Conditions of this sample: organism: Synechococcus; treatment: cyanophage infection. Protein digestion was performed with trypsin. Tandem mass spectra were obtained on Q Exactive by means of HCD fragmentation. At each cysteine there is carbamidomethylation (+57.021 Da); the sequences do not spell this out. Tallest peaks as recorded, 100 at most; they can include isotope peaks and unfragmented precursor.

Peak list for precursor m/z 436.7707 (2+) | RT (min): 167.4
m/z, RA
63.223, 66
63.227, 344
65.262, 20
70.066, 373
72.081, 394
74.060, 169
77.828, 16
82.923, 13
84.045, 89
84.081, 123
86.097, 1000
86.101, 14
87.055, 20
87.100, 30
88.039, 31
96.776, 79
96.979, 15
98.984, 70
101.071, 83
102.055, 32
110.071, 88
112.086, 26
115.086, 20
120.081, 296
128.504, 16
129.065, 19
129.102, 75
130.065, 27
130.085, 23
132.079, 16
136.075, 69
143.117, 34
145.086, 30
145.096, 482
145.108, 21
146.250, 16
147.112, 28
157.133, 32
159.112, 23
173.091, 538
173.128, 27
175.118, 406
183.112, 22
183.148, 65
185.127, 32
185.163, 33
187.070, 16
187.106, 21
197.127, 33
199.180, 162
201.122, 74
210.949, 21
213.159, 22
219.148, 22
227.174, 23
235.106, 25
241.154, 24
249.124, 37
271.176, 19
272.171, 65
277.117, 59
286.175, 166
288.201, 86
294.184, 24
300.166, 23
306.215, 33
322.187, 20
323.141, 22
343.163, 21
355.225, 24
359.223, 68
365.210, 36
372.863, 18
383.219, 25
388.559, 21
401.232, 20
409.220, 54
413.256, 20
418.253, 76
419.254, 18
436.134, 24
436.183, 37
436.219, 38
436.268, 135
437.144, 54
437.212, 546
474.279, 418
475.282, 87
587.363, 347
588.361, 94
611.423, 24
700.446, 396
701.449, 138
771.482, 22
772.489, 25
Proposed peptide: TALIWIR
ID confidence: 0.99
Modified residues: none; Molecular formula: C42H69N11O9; Calculated mass: 871.5280 Da; Error: -1.3 ppm; Backbone bonds with an ion: 6 of 6; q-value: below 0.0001; Measured neutral mass: 871.527 Da; Order not shown by the fragments: none
Ion assignments: y1 = 175.118; y2 = 288.201; y3 = 474.279; y4 = 587.363; y4^2 = 294.184; y5 = 700.446; y6 = 771.482; b2 = 173.091; b3 = 286.175; y2-NH3 = 271.176; a1 = 74.060; a2 = 145.096; internal AL-CO = 157.133; internal AL = 185.127; internal LI-CO = 199.180; internal LI = 227.174; immonium L/I = 86.097; immonium R-NH3 = 112.086; immonium L/I M+1 = 87.100; y3 M+1 = 475.282; y5 M+1 = 701.449